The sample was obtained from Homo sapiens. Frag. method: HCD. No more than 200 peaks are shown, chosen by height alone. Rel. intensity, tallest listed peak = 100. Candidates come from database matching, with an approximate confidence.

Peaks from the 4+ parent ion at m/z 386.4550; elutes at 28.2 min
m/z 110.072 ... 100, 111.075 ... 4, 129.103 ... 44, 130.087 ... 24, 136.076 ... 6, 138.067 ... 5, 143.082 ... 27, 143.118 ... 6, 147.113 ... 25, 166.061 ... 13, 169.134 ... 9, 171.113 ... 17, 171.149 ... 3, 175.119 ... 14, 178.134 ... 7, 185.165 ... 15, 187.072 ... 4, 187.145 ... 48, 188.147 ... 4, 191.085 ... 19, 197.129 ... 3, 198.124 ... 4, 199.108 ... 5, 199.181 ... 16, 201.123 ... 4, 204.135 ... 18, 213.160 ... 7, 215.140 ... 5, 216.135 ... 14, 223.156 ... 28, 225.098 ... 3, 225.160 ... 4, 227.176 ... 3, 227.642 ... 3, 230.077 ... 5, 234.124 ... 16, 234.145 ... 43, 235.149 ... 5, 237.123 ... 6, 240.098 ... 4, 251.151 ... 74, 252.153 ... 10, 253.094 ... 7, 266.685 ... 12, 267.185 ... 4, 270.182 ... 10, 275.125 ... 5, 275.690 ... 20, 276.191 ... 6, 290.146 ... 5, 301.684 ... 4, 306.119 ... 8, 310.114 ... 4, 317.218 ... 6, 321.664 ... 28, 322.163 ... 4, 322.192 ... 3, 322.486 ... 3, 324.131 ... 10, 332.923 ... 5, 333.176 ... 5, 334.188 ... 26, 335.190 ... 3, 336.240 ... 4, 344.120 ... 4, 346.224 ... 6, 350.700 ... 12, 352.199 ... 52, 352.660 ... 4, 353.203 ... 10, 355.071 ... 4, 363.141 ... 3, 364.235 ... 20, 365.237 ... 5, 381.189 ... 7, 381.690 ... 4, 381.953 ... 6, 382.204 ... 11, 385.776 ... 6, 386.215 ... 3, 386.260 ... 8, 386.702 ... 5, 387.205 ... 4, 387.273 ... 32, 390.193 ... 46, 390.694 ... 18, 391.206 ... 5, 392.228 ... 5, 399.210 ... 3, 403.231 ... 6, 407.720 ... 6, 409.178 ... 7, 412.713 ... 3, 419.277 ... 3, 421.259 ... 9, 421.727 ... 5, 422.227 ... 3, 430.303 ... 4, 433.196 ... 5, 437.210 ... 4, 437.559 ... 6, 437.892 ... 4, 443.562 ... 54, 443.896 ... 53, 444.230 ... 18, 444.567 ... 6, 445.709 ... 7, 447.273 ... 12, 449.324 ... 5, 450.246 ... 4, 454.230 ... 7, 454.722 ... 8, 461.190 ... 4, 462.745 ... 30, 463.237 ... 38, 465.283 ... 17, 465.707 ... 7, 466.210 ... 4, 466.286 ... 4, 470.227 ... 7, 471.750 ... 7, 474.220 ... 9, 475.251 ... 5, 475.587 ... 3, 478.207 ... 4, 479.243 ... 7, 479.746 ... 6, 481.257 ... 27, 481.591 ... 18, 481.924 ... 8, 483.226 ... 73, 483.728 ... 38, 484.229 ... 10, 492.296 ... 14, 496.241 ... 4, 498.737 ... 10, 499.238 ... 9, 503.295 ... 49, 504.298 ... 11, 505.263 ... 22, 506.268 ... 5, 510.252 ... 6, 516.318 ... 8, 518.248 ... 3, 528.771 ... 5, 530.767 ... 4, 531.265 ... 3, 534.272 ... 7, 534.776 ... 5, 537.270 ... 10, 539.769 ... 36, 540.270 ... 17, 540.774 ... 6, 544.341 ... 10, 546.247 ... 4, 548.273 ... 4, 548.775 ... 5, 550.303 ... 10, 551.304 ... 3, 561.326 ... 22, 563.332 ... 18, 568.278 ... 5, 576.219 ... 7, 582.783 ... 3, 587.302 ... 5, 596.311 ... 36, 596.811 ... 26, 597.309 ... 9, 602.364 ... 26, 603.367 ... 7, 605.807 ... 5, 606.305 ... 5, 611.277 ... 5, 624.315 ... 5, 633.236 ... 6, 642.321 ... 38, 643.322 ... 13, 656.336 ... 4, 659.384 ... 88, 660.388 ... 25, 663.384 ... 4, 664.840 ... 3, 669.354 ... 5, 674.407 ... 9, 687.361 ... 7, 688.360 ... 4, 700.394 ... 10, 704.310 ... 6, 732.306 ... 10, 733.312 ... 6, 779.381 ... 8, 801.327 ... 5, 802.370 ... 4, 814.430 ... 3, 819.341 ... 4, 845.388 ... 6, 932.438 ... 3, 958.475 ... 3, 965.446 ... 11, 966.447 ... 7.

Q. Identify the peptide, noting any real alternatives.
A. TLHLIGEHHDGVSK
Probability correct: 0.99

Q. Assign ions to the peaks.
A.
  147.113 y1
  234.145 y2
  505.263 y5
  642.321 y6
  321.664 y6 2+
  779.381 y7
  390.193 y7 2+
  965.446 y9
  483.226 y9 2+
  322.486 y9 3+
  539.769 y10 2+
  596.311 y11 2+
  664.840 y12 2+
  443.562 y12 3+
  332.923 y12 4+
  481.257 y13 3+
  215.140 b2
  352.199 b3
  465.283 b4
  605.807 b11 2+
  129.103 y1-H2O
  130.087 y1-NH3
  216.135 y2-H2O
  624.315 y6-H2O
  381.189 y7-H2O 2+
  445.709 y8-H2O 2+
  474.220 y9-H2O 2+
  530.767 y10-H2O 2+
  587.302 y11-H2O 2+
  197.129 b2-H2O
  334.188 b3-H2O
  447.273 b4-H2O
  187.145 a2
  381.953 prec-H2O 4+
  382.204 prec-NH3 4+
  143.118 internal IG-CO
  171.113 internal IG
  187.072 internal GE
  199.181 internal LI-CO
  223.156 internal LH-CO
  225.098 internal HD-CO
  227.176 internal LI
  251.151 internal LH
  253.094 internal HD
  275.125 internal HH
  306.119 internal GEH-H2O
  310.114 internal HDG
  324.131 internal GEH
  364.235 internal LHL
  421.259 internal HLIG
  461.190 internal GEHH
  110.072 imm H
  111.075 imm H isotope
  188.147 a2 isotope
  235.149 y2 isotope
  252.153 internal LH isotope
  322.163 y6 2+ isotope
  333.176 y12 4+ isotope
  335.190 b3-H2O isotope
  353.203 b3 isotope
  365.237 internal LHL isotope
  381.690 y7-H2O 2+ isotope
  390.694 y7 2+ isotope
  443.896 y12 3+ isotope
  444.230 y12 3+ 2nd isotope
  444.567 y12 3+ 3rd isotope
  466.286 b4 isotope
  481.591 y13 3+ isotope
  481.924 y13 3+ 2nd isotope
  483.728 y9 2+ isotope
  484.229 y9 2+ 2nd isotope
  506.268 y5 isotope
  531.265 y10-H2O 2+ isotope
  540.270 y10 2+ isotope
  540.774 y10 2+ 2nd isotope
  596.811 y11 2+ isotope
  597.309 y11 2+ 2nd isotope
  606.305 b11 2+ isotope
  643.322 y6 isotope
  966.447 y9 isotope